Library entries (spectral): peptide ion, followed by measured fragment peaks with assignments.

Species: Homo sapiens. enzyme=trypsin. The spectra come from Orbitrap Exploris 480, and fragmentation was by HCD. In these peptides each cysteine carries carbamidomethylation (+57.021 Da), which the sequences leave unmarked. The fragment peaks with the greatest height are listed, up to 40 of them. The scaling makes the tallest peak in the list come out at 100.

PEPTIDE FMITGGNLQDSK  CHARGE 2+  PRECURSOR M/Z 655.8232
120.081   28 = imm F
129.102   55 = y1-H2O
147.113   22 = y1
155.118   11
159.092   11
183.112   16
200.139   100
203.118   37
215.139   11
228.134   24
251.121   78 = a2
279.116   63 = b2
310.176   14
356.193   15
496.253   14
525.264   13
532.736   20
625.301   14
646.344   11
646.829   14
751.326   13
754.343   12
761.381   12 = y7
766.382   13
818.399   55 = y8
825.379   32
898.397   25
919.448   98 = y9
936.405   13
954.419   49
1011.483   24
1032.532   56 = y10
1064.473   10
1065.454   35
1082.477   43
1110.550   21
1163.572   10 = y11
1181.581   20
1182.600   12
1205.542   19
Conf.: 0.99